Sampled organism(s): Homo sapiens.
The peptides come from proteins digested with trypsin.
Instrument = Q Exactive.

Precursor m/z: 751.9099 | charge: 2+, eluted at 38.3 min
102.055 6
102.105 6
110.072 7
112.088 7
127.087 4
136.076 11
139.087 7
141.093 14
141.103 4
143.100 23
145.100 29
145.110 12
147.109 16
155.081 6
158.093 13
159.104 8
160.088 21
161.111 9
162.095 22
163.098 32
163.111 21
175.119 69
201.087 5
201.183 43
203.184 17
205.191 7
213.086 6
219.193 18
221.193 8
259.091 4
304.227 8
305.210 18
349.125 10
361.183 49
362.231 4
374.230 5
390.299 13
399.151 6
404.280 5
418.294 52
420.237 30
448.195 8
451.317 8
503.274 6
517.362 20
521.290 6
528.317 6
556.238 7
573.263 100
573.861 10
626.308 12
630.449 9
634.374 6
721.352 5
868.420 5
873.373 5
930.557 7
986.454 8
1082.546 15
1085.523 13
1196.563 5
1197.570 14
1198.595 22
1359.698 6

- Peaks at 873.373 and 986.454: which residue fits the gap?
  Taking the difference yields 113.081, in agreement with leucine or isoleucine (L/I), residue mass 113.084.

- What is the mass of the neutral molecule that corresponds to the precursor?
  1501.805 Da [(m/z − 1.00728) × 2].

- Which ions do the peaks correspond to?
  y1 +R 175.119, y3 +AD 361.183, y5 +PD 573.263, y8 +AND 873.373, y9 +L 986.454, y10 +V 1085.523, b1 +(itraq8)-I 418.294, b2 +V 517.362, b3 +L 630.449, b6 +AND 930.557, y1-NH3 158.093, y5-NH3 556.238, a1 390.299, int(DPDA) 399.151, imm. R-NH3 112.088

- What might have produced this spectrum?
  1. (itraq8)-IVLANDPDADR | 99%
Likely also present: (itraq8)-DTLFTAESGTR (2+, m/z 751.39): b2 521.290, b3 634.374, y7 721.352, y8 868.420, y10 1082.546